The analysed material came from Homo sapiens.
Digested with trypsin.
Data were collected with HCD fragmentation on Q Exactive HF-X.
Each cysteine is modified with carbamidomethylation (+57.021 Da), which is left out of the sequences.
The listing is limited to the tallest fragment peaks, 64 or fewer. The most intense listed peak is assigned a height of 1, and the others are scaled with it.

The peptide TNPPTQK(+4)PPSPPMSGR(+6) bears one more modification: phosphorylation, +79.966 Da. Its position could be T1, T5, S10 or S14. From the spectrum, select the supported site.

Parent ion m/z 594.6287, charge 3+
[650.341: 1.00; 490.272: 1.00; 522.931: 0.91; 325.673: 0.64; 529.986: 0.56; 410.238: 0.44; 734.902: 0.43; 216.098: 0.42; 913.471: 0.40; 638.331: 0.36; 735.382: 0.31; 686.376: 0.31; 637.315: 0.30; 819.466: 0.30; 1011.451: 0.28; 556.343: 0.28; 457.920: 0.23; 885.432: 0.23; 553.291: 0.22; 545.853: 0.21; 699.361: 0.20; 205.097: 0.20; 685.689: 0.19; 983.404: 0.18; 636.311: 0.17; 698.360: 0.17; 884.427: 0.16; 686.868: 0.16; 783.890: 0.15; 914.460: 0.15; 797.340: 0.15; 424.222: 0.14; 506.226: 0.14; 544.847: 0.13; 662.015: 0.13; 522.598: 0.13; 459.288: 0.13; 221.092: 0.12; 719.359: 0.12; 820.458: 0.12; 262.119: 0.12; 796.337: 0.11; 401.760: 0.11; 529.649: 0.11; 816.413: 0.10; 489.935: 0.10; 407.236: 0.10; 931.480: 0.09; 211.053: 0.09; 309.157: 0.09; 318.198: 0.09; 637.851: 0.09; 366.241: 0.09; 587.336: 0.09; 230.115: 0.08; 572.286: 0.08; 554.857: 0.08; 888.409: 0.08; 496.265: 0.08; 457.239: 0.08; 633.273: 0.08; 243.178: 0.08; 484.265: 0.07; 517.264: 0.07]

S10 is the modified position, so the peptide reads TNPPTQK(+4)PPS(ph)PPMSGR(+6). Localization to S10 is in line with y6++ at 325.673, y5 at 553.291 and y6 at 650.341; localization to S14 is not. Ion(s) y9++ at 506.226, y11++ at 636.311 and y9 at 1011.451: match for S10, no match for T5. The fragment evidence, b2 at 216.098, y11++ at 636.311 and y9 at 1011.451, agrees with S10 but not with T1.

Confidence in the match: 0.99
Ion assignments:
650.341: y6
522.931: y14+++
325.673: y6++
734.902: y14-H3PO4++
216.098: b2
913.471: y9-H3PO4
686.376: y13-H3PO4++
1011.451: y9
556.343: int. PPTQK(+4)
553.291: y5
636.311: y11++
783.890: y14++
424.222: int. PPTQ
506.226: y9++
459.288: int. PTQK(+4)
719.359: y7-H3PO4
816.413: y8-H3PO4
309.157: int. NPP
637.851: y12-H3PO4++
572.286: y10++
457.239: y9-H3PO4++